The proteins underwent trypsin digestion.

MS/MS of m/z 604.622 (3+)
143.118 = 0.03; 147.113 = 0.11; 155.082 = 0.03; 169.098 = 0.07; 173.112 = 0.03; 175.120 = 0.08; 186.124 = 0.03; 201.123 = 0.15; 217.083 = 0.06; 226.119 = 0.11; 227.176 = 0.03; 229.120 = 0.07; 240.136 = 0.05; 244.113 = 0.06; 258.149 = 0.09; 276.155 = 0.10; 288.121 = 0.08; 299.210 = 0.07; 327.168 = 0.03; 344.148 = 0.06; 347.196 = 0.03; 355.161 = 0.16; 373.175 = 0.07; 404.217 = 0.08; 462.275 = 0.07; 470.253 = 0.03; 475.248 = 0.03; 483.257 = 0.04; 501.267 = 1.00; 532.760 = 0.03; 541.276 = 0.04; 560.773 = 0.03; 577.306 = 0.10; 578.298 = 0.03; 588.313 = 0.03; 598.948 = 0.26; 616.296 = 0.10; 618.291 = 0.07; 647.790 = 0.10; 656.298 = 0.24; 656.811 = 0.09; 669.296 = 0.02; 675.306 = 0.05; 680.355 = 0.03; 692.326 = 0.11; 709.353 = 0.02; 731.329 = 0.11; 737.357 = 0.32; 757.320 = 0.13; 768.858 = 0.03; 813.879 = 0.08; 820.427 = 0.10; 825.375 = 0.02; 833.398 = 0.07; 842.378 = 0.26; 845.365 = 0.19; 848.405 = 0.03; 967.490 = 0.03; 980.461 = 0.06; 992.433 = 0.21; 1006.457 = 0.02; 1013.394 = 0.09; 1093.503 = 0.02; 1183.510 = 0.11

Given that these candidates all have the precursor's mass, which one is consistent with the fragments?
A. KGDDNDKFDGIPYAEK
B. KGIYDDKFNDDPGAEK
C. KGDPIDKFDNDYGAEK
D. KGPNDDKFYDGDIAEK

B = KGIYDDKFNDDPGAEK.

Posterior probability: 99%
Ions assigned:
y5	501.267
parent-NH3³⁺	598.948
y15²⁺	842.378
b11²⁺	656.298
y9	992.433
y8	845.365
internal PGAE	355.161
y13²⁺	757.320
y1	147.113
internal PGA	226.119
b6	692.326
y7	731.329
b5	577.306
b7	820.427
y6	616.296
b11-NH3²⁺	647.790
y2	276.155
y2-H2O	258.149
y14²⁺	813.879
y4	404.217
b4	462.275
b3	299.210
b2-NH3	169.098
y11²⁺	618.291
b6-NH3	675.306
b9²⁺	541.276
y5-H2O	483.257
b2	186.124
internal PG	155.082
b14²⁺	768.858
y10²⁺	560.773
b8-H2O²⁺	475.248
b9-NH3²⁺	532.760
y3	347.196
b8	967.490